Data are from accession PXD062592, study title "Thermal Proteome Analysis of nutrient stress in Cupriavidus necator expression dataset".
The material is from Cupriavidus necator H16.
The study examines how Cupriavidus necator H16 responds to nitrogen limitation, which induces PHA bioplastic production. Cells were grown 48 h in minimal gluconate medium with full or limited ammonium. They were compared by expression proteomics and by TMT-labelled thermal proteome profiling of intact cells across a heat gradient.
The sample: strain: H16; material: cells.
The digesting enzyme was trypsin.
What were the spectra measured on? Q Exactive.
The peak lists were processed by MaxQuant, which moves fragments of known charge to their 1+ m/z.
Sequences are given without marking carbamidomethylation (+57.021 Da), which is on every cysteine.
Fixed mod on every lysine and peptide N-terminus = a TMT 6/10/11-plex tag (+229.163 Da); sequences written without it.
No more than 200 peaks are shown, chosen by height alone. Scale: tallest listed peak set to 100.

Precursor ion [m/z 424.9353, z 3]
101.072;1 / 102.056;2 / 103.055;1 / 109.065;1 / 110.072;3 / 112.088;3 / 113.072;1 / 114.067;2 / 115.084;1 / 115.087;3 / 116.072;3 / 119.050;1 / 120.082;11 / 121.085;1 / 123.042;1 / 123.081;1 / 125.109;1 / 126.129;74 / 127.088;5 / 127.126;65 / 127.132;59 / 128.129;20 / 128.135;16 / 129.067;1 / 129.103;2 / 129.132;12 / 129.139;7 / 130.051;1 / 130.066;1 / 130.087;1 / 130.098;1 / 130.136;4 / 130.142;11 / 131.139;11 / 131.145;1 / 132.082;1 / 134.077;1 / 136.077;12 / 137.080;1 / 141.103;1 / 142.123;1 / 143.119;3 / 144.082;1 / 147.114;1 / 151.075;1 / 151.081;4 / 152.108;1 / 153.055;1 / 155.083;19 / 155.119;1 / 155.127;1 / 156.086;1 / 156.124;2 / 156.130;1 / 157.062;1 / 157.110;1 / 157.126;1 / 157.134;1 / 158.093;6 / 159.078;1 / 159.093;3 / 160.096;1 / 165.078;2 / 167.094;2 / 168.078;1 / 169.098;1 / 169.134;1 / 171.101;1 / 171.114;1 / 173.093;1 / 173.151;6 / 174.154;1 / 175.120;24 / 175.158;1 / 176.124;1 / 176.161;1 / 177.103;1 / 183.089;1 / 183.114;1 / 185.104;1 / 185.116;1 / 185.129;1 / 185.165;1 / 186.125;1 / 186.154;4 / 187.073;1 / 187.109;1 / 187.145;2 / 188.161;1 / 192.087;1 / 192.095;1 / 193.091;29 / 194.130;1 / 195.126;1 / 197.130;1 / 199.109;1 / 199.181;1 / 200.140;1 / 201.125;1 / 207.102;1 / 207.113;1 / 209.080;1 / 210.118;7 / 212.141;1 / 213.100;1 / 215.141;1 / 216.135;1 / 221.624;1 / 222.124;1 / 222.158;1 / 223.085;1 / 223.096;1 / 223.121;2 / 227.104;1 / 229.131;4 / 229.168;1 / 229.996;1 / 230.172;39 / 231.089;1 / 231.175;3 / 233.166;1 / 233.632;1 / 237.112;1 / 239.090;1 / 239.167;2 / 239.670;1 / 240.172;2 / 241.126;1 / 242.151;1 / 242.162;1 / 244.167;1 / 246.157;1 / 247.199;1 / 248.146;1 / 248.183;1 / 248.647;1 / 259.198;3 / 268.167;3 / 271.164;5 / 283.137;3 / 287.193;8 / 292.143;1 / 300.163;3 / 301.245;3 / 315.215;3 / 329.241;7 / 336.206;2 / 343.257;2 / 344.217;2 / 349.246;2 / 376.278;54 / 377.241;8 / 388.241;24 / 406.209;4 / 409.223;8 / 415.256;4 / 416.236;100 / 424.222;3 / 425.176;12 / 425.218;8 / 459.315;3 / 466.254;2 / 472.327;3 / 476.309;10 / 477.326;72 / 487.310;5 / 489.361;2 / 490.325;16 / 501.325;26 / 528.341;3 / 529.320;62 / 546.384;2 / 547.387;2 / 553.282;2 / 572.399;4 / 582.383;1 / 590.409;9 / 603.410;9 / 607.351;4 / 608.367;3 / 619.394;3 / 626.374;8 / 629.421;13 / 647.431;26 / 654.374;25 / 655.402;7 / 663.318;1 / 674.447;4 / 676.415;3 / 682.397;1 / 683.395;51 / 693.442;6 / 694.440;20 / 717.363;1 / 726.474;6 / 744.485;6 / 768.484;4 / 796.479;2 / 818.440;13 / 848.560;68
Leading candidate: GEIPGLTK
Certainty: 0.99
Explained intensity: 64%
Backbone bonds with an ion: 7 of 7
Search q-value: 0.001
Protein match: Small ribosomal subunit protein uS14 (rpsN, Q0K632)
Organism: Cupriavidus necator
Observed mass: 1271.784 Da
Stretches of unproven order: none
Peak assignments: 102.056 (Imm-E); 126.129 (tag reporter); 127.088 (int(PG-CO)); 127.126 (tag reporter); 127.132 (tag reporter); 128.129 (tag reporter); 128.135 (tag reporter); 129.132 (tag reporter); 129.139 (tag reporter); 130.136 (tag reporter); 130.142 (tag reporter); 131.139 (tag reporter); 131.145 (tag reporter); 143.119 (int(GL-CO)); 155.083 (int(PG)); 156.086 (int(PG) 13C); 171.114 (int(GL)); 187.145 (int(LT-CO)); 197.130 (int(LT-H2O)); 215.141 (int(LT)); 230.172 (whole tag); 231.175 (whole tag 13C); 239.167 (y2++); 239.670 (y2++ 13C); 259.198 (a1); 268.167 (int(IPG)); 287.193 (b1); 315.215 (y4-H2O++); 376.278 (y1); 388.241 (a2); 416.236 (b2); 459.315 (y2-H2O); 477.326 (y2); 501.325 (a3); 529.320 (b3); 572.399 (y3-H2O); 590.409 (y3); 608.367 (b4-H2O); 626.374 (b4); 629.421 (y4-H2O); 647.431 (y4); 655.402 (a5); 683.395 (b5); 726.474 (y5-H2O); 744.485 (y5); 768.484 (a6); 796.479 (b6)